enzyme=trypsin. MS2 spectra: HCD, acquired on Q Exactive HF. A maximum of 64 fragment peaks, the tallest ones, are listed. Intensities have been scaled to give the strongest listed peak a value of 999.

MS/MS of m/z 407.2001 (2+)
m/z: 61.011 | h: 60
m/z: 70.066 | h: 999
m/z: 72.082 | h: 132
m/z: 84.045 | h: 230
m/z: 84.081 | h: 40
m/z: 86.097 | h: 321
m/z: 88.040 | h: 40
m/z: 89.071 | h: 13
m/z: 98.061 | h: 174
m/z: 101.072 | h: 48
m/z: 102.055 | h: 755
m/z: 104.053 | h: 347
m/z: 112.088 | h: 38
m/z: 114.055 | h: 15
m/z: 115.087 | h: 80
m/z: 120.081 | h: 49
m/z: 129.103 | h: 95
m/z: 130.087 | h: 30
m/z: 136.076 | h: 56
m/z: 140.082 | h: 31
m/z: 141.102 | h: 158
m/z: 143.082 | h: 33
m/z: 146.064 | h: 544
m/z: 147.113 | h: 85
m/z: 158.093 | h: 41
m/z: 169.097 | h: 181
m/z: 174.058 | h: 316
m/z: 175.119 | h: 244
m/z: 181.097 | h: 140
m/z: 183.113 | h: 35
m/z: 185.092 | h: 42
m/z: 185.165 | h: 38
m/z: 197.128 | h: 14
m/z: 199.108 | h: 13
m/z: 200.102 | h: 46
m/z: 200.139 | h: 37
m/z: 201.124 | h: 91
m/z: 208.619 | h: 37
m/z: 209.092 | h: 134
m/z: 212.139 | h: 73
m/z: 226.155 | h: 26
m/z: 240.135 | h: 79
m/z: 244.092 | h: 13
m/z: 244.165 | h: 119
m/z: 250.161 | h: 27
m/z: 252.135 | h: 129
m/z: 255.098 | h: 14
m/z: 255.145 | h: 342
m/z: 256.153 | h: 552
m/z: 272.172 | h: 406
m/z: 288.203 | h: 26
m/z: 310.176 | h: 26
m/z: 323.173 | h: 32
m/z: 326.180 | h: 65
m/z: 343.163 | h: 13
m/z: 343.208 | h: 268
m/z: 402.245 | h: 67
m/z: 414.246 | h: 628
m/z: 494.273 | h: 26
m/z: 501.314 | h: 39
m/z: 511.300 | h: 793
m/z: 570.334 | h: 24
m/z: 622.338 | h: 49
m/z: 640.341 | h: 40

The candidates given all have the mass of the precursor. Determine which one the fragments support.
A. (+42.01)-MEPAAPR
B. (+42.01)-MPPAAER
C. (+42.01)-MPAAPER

A

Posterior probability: 99%
Fragment ions: 70.066 imm. P | 84.045 imm. E-H2O | 102.055 imm. E | 104.053 imm. M | 112.088 imm. R-NH3 | 115.087 internal AA-CO | 141.102 internal PA-CO | 143.082 internal AA | 146.064 a1 | 158.093 y1-NH3 | 169.097 internal PA | 174.058 b1 | 175.119 y1 | 240.135 internal PAA | 255.145 y2-NH3 | 256.153 y5^2+ | 272.172 y2 | 326.180 y3-NH3 | 343.208 y3 | 414.246 y4 | 494.273 y5-NH3 | 511.300 y5 | 640.341 y6